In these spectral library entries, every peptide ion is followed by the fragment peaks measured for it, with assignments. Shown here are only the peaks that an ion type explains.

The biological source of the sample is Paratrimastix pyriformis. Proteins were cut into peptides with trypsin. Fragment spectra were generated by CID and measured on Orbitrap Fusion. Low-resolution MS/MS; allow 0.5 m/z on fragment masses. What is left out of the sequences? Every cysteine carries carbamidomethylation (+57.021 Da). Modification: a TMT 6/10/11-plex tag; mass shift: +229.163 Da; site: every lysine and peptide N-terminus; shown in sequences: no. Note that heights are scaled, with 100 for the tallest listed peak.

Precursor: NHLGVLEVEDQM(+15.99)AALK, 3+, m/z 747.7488
<pre>
376.2(58) y1
377.3(8) y1+i
481.3(7) b2
489.4(50) y2
490.4(10) y2+i
496.7(18) b7^2
546.2(14) b8^2
560.4(37) y3
610.7(17) b9^2
631.4(36) y4
632.5(16) y4+i
668.6(31) b10^2
732.7(42) b11^2
778.5(14) y5
796.8(7) b12-18^2
806.2(76) b12^2
841.6(54) b13^2
863.5(10) b6
877.3(97) b14^2
906.5(6) y6
933.9(100) b15^2
1021.6(10) y7
1150.7(8) y8
</pre>
Est. probability: 99%